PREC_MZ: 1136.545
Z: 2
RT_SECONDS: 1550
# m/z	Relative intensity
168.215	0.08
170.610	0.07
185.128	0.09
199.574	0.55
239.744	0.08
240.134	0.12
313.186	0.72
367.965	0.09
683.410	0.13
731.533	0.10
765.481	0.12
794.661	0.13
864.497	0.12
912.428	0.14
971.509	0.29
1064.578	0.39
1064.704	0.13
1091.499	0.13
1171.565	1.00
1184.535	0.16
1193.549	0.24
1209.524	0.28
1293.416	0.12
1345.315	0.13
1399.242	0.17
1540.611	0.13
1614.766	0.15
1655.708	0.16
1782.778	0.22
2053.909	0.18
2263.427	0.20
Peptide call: IAQIKEEM(+15.99)EASNSEYEKEK
Chance of being right: 0.90
Lower-ranked matches: n/a
Modified residues: oxidation on M8 | Chemical formula: C95H154N24O38S | Monoisotopic mass: 2271.0577 Da | Explained intensity: 19% | Bond coverage: 5 of 18 | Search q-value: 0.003 | Precursor neutral mass: 2271.075 Da | Residues the ladder does not order: I1-A2, I4-E6, E7-E9, A10-N12, S13-K19
Fragment matches: y7 (912.43), y10 (1184.54), b2 (185.13), b3 (313.19), b6 (683.41)

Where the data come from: The biological source of the sample is Schistosoma mansoni. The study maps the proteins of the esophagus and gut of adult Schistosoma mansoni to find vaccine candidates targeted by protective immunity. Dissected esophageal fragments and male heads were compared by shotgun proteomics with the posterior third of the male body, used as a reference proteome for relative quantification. Experimental condition: material: esophageal fragment; time: adult, 45 days after mouse infection. The digesting enzyme was trypsin.